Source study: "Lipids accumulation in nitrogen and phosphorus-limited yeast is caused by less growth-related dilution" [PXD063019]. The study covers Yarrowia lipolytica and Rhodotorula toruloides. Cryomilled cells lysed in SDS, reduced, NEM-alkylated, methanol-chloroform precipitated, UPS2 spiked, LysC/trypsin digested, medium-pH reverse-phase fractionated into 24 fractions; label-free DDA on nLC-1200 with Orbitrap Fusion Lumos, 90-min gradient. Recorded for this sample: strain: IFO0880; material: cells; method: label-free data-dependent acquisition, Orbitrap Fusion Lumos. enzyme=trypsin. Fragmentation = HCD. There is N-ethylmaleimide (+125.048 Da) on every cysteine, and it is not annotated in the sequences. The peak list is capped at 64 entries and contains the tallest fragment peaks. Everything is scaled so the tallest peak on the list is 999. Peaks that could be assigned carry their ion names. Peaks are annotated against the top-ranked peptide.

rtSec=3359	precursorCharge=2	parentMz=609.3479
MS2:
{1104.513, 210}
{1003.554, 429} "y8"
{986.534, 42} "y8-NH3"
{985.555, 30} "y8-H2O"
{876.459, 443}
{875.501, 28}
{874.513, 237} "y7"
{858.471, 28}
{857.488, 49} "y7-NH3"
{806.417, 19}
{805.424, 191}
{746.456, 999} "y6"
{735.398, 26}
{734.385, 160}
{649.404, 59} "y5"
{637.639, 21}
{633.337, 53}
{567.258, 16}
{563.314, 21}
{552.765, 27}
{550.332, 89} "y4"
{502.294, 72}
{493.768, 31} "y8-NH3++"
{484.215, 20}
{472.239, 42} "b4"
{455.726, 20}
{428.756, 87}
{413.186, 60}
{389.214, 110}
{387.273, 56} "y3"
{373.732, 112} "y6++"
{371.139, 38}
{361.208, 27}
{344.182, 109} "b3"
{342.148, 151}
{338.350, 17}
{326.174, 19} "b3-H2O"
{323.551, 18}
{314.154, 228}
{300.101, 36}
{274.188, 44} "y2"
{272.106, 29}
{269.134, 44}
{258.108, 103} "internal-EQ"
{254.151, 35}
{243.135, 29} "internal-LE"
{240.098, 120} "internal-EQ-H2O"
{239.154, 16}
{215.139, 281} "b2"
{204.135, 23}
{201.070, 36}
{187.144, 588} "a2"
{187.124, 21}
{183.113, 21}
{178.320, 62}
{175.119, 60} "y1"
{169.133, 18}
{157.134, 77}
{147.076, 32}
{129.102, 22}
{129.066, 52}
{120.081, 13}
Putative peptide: TLEQPVYLVR
Confidence: 99%
Elemental formula: C56H92N14O16 | Precursor mass error: -0.3 ppm | Bond coverage: 8 of 9 | Neutral mass: 1216.681 Da | Order taken from the database: T1-L2
Probably mixed in: ICAATMLGQGK (2+, m/z 609.30): 204.135 [y2] | 342.148 [b2] | 389.214 [y4] | 413.186 [b3] | 633.337 [y6] | 734.385 [y7] | 805.424 [y8] | 876.459 [y9] | 1104.513 [y10]